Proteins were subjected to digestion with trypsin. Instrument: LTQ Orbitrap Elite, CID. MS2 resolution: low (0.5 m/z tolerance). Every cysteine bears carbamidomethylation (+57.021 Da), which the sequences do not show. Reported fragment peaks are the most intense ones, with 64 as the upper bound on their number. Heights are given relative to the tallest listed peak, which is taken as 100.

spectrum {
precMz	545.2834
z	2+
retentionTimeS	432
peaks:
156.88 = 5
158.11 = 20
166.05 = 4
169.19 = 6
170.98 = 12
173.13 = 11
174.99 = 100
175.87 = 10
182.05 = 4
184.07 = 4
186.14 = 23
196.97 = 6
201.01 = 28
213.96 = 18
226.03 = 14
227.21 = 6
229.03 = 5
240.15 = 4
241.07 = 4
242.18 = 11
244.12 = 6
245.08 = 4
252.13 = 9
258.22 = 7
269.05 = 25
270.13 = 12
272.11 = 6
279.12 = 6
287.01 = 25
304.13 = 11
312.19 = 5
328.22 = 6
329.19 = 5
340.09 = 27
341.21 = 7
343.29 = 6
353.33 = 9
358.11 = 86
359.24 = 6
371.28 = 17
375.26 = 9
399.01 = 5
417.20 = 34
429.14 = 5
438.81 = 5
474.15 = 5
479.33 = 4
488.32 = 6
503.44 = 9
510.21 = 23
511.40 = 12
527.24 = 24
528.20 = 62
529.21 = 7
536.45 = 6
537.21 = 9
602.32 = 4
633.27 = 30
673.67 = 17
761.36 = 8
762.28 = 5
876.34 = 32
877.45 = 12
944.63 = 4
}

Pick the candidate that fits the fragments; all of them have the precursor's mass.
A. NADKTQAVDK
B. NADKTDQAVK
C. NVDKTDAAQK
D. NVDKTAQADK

The peptide is NVDKTDAAQK (C).

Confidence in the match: confident
Annotation:
186.14,a(2)
196.97,b(2)-NH3
213.96,b(2)
312.19,b(3)-NH3
417.20,y(4)
429.14,a(4)
438.81,y(8)^2
488.32,y(9)^2
633.27,y(6)
761.36,y(7)
762.28,y(7) 13C
876.34,y(8)
877.45,y(8) 13C